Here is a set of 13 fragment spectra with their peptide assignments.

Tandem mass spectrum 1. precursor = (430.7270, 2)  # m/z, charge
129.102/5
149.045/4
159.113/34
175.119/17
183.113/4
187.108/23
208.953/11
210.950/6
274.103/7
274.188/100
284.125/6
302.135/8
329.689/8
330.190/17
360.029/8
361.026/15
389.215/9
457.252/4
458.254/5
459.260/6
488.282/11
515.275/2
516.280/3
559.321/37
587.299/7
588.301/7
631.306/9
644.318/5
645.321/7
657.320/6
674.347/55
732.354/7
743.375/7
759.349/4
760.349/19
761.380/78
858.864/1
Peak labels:
274.188  y2
761.380  y7
674.347  y6
559.321  y5
159.113  a2
187.108  b2
175.119  y1
488.282  y4
389.215  y3
302.135  b3
743.375  y7-18
274.103  int. SDA
284.125  b3-18
657.320  y6-17
Suggested sequence: VSDAVDVR, probability 0.99
PTMs: none; Chemical formula: C35H61N11O14; Calculated mass: 859.4399 Da; Backbone bonds with an ion: 7 of 7; Protein match: DNA topoisomerase 3-alpha (TOP3A, Q13472); Location: 200-207; Taxon: Homo sapiens; Residues whose order the peaks leave open: none

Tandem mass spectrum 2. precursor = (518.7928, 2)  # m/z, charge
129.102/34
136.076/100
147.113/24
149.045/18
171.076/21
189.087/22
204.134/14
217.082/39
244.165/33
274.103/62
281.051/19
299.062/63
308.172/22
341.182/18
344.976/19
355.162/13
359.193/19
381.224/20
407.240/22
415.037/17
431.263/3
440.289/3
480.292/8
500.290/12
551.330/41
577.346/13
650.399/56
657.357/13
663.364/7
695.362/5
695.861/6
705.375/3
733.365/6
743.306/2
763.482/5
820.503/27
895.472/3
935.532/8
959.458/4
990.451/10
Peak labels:
274.103  b3
650.399  y6
551.330  y5
217.082  b2
129.102  y1-18
244.165  y2
820.503  y8
147.113  y1
189.087  a2
308.172  int. AVH
407.240  int. VAVH
381.224  y3
480.292  y4
935.532  y9
763.482  y7
Suggested sequence: TDGLVAVHPK, probability 0.99
PTMs: none; Chemical formula: C46H77N13O14; Calculated mass: 1035.5713 Da; Backbone bonds with an ion: 9 of 9; Protein match: ATP-dependent DNA/RNA helicase DHX36 (DHX36, Q9H2U1); Location: 863-872; Taxon: Homo sapiens; Residues whose order the peaks leave open: none

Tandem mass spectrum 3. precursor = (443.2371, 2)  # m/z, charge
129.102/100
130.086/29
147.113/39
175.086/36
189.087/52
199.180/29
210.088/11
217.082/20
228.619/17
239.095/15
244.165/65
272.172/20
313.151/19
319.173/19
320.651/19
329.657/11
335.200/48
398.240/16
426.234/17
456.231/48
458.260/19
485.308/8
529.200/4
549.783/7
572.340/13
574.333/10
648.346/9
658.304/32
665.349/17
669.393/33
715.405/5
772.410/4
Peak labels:
129.102  y1-18
244.165  y2
189.087  a2
335.200  y7^2
147.113  y1
669.393  y7
130.086  y1-17
217.082  b2
313.151  int. PSAG
426.234  int. PSAGI
572.340  y6
485.308  y5
Suggested sequence: SEPSAGIPK, probability 0.99
PTMs: none; Chemical formula: C38H64N10O14; Calculated mass: 884.4603 Da; Backbone bonds with an ion: 5 of 8; Protein match: Protein PRRC2C (PRRC2C, Q9Y520); Location: 940-948; Taxon: Homo sapiens; Residues whose order the peaks leave open: S1-E2, A5-I7

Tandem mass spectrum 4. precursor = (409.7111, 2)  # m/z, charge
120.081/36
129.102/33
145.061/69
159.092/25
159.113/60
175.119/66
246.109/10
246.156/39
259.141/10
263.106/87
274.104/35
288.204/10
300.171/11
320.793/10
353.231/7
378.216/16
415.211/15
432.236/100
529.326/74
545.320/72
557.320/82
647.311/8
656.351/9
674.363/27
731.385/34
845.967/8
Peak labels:
432.236  y3
545.320  y4
145.061  b2
175.119  y1
246.156  y2
274.104  b3
731.385  y6
674.363  y5
159.092  imm. W
415.211  y3-17
300.171  int. IW
246.109  a3
656.351  y5-18
Suggested sequence: SGEIWAR, probability 0.99
PTMs: none; Chemical formula: C36H55N11O11; Calculated mass: 817.4083 Da; Backbone bonds with an ion: 6 of 6; Protein match: Cleavage stimulation factor subunit 3 (CSTF3, Q12996); Location: 481-487; Taxon: Homo sapiens; Residues whose order the peaks leave open: none

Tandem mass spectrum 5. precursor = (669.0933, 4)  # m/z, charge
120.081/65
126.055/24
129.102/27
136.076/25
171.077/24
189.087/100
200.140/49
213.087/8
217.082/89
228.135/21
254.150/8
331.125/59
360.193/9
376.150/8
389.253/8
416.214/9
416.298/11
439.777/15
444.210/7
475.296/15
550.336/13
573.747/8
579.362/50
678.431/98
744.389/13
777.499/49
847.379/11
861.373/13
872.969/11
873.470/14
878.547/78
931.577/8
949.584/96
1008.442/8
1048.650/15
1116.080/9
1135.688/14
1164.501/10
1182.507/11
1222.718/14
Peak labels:
189.087  a2
678.431  y5
949.584  y8
217.082  b2
878.547  y7
120.081  imm. F
331.125  b3
579.362  y4
777.499  y6
200.140  y3-17^2
129.102  y1-18
136.076  imm. Y
228.135  int. NL
439.777  y7^2
1048.650  y9
475.296  y8^2
1135.688  y10
1222.718  y11
873.470  y15^2 13C
416.298  y3
872.969  y15^2
416.214  a4
931.577  y8-18
376.150  int. PDY
213.087  int. PD
389.253  y6^2
444.210  b4
Suggested sequence: SENLGQGDKPDYFSSVATVVYLRK, probability 0.99
PTMs: none; Chemical formula: C119H185N31O39; Calculated mass: 2672.3446 Da; Backbone bonds with an ion: 13 of 23; Protein match: Replication protein A 70 kDa DNA-binding subunit (RPA1, P27694); Location: 450-473; Taxon: Homo sapiens; Residues whose order the peaks leave open: S1-E2, G5-K9, P10-F13, L22-K24

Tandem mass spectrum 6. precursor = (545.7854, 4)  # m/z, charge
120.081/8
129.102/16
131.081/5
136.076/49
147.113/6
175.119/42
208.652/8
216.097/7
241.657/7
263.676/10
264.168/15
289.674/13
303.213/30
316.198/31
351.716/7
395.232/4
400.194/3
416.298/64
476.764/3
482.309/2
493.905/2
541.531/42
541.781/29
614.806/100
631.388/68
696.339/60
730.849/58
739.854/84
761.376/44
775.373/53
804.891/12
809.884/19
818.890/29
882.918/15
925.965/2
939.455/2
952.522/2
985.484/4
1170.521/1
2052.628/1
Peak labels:
739.854  b12^2
631.388  y5
416.298  y3
730.849  b12-18^2
775.373  b13^2
136.076  imm. Y
541.531  precursor-17^4
175.119  y1
316.198  y5^2
303.213  y2
541.781  precursor-17^4 13C
818.890  b14^2
809.884  b14-18^2
264.168  y4-17^2
882.918  b15^2
208.652  y3^2
351.716  y6^2
216.097  int. SQ
Suggested sequence: HHVRLTYQNAEEASQIKR, probability 0.90
PTMs: none; Chemical formula: C93H150N32O29; Calculated mass: 2179.1246 Da; Backbone bonds with an ion: 6 of 17; Protein match: Zinc finger protein 518B (ZNF518B, Q9C0D4); Location: 988-1005; Taxon: Homo sapiens; Residues whose order the peaks leave open: H1-E12

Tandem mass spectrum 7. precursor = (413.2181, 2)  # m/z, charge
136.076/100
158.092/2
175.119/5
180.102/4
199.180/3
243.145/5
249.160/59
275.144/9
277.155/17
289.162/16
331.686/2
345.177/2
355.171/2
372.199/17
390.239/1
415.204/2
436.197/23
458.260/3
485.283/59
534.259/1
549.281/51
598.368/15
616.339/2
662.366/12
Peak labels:
136.076  imm. Y
485.283  y5-64
249.160  a2
549.281  y5
436.197  y4
277.155  b2
372.199  y4-64
289.162  y3
598.368  y6-64
662.366  y6
275.144  y5^2
175.119  y1
243.145  y5-64^2
158.092  y1-17
331.686  y6^2
390.239  b3
Suggested sequence: YLLM(ox)GGR, probability 0.99
PTMs: oxidation on M4; Chemical formula: C36H60N10O10S; Calculated mass: 824.4215 Da; Backbone bonds with an ion: 5 of 6; Protein match: NFX1-type zinc finger-containing protein 1 (ZNFX1, Q9P2E3); Location: 548-554; Taxon: Homo sapiens; Residues whose order the peaks leave open: none

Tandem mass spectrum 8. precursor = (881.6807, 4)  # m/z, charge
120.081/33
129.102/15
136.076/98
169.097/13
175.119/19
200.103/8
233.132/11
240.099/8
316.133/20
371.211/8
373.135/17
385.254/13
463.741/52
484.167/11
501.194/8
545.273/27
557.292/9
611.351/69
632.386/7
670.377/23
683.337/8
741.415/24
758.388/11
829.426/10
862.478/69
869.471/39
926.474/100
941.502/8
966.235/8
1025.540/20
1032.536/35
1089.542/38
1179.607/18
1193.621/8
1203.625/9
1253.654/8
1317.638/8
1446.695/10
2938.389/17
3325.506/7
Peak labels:
926.474  y8
136.076  imm. Y
611.351  y5
862.478  y8-64
463.741  y8^2
869.471  b8
1089.542  y9
1032.536  b9
120.081  imm. F
545.273  y9^2
741.415  b7
670.377  b6
316.133  int. PAM(ox)
1025.540  y9-64
175.119  y1
1179.607  b10
373.135  int. QED
169.097  int. PA
385.254  y3
758.388  y6
829.426  y7
1446.695  y12
557.292  b5
200.103  int. AQ
501.194  int. QQED
371.211  b7^2
1253.654  y11-64
1317.638  y11
Suggested sequence: KLDEALAQYFGNGTELAQQEDIYPAM(ox)PEPIR, probability 0.99
PTMs: oxidation on M26; Chemical formula: C156H239N39O52S; Calculated mass: 3522.6977 Da; Backbone bonds with an ion: 15 of 30; Protein match: DNA topoisomerase 3-alpha (TOP3A, Q13472); Location: 626-656; Taxon: Homo sapiens; Residues whose order the peaks leave open: K1-A5, G11-Q19, D21-I22, P27-E28, P29-I30

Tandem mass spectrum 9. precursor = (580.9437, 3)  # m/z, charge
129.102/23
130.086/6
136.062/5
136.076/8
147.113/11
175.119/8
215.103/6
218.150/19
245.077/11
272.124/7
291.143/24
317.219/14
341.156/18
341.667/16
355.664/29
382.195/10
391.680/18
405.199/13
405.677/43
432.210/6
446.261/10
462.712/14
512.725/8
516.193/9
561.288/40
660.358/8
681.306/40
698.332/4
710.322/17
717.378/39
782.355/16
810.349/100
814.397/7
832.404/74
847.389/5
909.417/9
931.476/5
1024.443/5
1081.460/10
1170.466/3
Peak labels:
832.404  b8
681.306  y5
341.156  y5^2
909.417  y7
175.119  y1
512.725  y8^2
136.076  imm. Y
814.397  b8-18
1024.443  y8
Suggested sequence: LYVLGGNDLDYNNDR, probability 0.90
PTMs: none; Chemical formula: C75H113N21O27; Calculated mass: 1739.8115 Da; Backbone bonds with an ion: 4 of 14; Protein match: Kelch-like protein 32 (KLHL32, Q96NJ5); Location: 496-510; Taxon: Homo sapiens; Residues whose order the peaks leave open: L1-N7, L9-D10, Y11-D14

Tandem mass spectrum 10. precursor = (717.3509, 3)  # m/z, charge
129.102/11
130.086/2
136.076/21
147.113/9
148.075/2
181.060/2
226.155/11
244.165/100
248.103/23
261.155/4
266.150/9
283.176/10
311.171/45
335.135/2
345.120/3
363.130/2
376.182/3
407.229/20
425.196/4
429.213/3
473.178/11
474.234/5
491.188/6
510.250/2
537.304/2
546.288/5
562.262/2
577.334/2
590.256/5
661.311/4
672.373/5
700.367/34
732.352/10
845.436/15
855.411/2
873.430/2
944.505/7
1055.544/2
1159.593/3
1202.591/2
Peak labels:
136.076  imm. Y
129.102  y1-18
147.113  y1
425.196  b7^2
855.411  y7
130.086  y1-17
510.250  b9^2
1202.591  y10
Suggested sequence: KNEPEHNVAYLYESLSEK, probability 0.90
PTMs: none; Chemical formula: C95H144N24O33; Calculated mass: 2149.0328 Da; Backbone bonds with an ion: 5 of 17; Protein match: E3 ubiquitin-protein ligase CHFR (CHFR, Q96EP1); Location: 109-126; Taxon: Homo sapiens; Residues whose order the peaks leave open: K1-N7, Y10-L11, Y12-E17

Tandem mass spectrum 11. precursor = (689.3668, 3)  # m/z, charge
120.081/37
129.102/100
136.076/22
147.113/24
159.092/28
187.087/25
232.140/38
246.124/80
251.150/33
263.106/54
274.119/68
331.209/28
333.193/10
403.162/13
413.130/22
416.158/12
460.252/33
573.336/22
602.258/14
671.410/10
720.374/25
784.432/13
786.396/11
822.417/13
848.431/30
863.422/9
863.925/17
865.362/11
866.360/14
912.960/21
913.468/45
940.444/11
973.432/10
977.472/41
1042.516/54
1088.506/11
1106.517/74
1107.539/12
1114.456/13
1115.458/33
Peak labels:
129.102  y1-18
913.468  y15^2 13C
120.081  imm. F
159.092  imm. W
147.113  y1
912.960  y15^2
863.925  y14^2 13C
822.417  y6
1107.539  y9
333.193  y2
863.422  y14^2
Suggested sequence: IKVTHDHKDGIVEFNWK, probability 0.90
PTMs: none; Chemical formula: C95H144N26O26; Calculated mass: 2065.0745 Da; Backbone bonds with an ion: 6 of 16; Protein match: DNA topoisomerase 3-alpha (TOP3A, Q13472); Location: 270-286; Taxon: Homo sapiens; Residues whose order the peaks leave open: I1-K2, T4-K8, D9-I11, V12-N15

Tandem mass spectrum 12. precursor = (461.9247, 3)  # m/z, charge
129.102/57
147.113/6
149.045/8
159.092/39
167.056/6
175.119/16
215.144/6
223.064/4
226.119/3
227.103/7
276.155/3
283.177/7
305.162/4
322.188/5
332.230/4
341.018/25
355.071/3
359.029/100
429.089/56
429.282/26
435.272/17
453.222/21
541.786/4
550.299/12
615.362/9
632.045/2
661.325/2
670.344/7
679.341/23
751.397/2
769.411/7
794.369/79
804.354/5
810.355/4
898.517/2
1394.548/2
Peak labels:
129.102  y1-18
159.092  imm. W
429.282  y4
615.362  y5
769.411  b7
670.344  b6
147.113  y1
215.144  y4^2
332.230  y3
751.397  b7-18
898.517  y8
Suggested sequence: VKEEPSVWPGKK, probability 0.99
PTMs: none; Chemical formula: C64H102N16O18; Calculated mass: 1382.7558 Da; Backbone bonds with an ion: 6 of 11; Protein match: F-box DNA helicase 1 (FBH1, Q8NFZ0); Location: 426-437; Taxon: Homo sapiens; Residues whose order the peaks leave open: V1-E4, P5-S6, G10-K11

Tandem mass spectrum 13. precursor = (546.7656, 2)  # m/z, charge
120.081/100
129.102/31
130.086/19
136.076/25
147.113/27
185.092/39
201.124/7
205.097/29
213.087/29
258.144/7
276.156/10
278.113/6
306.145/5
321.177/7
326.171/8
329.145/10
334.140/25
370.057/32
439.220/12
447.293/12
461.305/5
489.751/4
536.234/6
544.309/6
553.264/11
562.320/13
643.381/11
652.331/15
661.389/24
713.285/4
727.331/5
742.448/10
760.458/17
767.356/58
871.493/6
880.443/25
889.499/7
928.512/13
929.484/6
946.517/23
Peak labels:
767.356  y6
185.092  a2
129.102  y1-18
213.087  b2
147.113  y1
136.076  imm. Y
880.443  y7
130.086  y1-17
652.331  y5
439.220  y3
553.264  y4
276.156  y2
329.145  int. DVN
326.171  b3
258.144  y2-18
278.113  int. NY
536.234  y4-17
Suggested sequence: DPIDVNYEK, probability 0.99
PTMs: none; Chemical formula: C48H73N11O18; Calculated mass: 1091.5135 Da; Backbone bonds with an ion: 7 of 8; Protein match: Poly [ADP-ribose] polymerase 1 (PARP1, P09874); Location: 788-796; Taxon: Homo sapiens; Residues whose order the peaks leave open: D1-P2

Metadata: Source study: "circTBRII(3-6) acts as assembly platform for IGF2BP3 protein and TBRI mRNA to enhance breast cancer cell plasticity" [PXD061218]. The sample derives from Homo sapiens. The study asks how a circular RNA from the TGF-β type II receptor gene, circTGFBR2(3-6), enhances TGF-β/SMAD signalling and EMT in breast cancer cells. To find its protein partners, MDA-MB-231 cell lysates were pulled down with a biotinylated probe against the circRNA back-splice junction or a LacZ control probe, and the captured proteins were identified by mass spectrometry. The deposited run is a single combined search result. The sample: strain: MDA-MB-231; material: cell lysate; extract: RNA pull-down with biotinylated antisense probe, on-bead tryptic digest. The peptides result from digestion with trypsin. Instrument = Orbitrap Exploris 480; fragmentation = HCD.